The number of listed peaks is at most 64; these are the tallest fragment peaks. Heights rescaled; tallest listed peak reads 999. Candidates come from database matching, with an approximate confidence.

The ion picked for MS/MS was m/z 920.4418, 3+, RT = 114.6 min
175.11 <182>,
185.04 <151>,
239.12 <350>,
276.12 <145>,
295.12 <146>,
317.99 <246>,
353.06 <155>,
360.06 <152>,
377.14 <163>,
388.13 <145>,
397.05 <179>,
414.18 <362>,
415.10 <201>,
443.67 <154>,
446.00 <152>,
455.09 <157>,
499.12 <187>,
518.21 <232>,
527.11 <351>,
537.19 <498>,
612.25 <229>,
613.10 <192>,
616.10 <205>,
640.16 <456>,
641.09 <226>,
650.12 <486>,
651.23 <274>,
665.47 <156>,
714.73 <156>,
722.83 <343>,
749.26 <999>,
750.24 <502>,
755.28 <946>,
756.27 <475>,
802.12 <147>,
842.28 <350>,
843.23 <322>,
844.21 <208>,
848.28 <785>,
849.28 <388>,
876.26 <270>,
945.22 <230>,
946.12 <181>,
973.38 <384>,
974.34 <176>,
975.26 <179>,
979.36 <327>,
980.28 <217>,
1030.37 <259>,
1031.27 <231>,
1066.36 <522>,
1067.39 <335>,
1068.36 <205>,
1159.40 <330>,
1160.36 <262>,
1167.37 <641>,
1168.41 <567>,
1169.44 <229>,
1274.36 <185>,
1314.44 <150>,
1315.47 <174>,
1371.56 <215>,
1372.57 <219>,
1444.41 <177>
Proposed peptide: RQEIIDSMGENNGFTSMVVLC(cam)TTR selected as M+1, 55%; or RQEIIDSMGENN(deam)GFTSMVVLC(cam)TTR, 20%; or RQEIIDSMGEN(deam)NGFTSMVVLC(cam)TTR, 10%
Protein match: Putative major head protein (ORF122, F1D1E5) | Position in protein: 188-211
Interpreted peaks, assuming the first: 175.11 y1 +R, 276.12 y2 +T, 377.14 y3 +T, 537.19 y4 +C(cam), 650.12 y5 +L, 749.26 y6 +V, 848.28 y7 +V, 979.36 y8 +M, 1066.36 y9 +S, 1167.37 y10 +T, 1314.44 y11 +F, 1371.56 y12 +G, 414.18 b3 +RQE, 527.11 b4 +I, 640.16 b5 +I, 755.28 b6 +D, 842.28 b7 +S, 973.38 b8 +M, 1030.37 b9 +G, 1159.40 b10 +E, 1444.41 b13 +NNG, 722.83 b13²⁺, 360.06 y3-NH3, 397.05 b3-NH3, 499.12 a4, 612.25 a5, 641.09 b5 M+1, 651.23 y5 M+1, 750.24 y6 M+1, 756.27 b6 M+1, 849.28 y7 M+1, 974.34 b8 M+1, 980.28 y8 M+1, 1067.39 y9 M+1, 1160.36 b10 M+1, 1168.41 y10 M+1, 1372.57 y12 M+1

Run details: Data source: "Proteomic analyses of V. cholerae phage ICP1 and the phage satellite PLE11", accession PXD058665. Species listed for the study: Vibrio cholerae O1 biovar El Tor str. N16961 and Vibrio phage ICP1_2006_E. Enzyme used for proteolysis: trypsin. How were the spectra acquired? On Orbitrap Fusion Lumos, using HCD. MS2 resolution: low (0.5 m/z tolerance).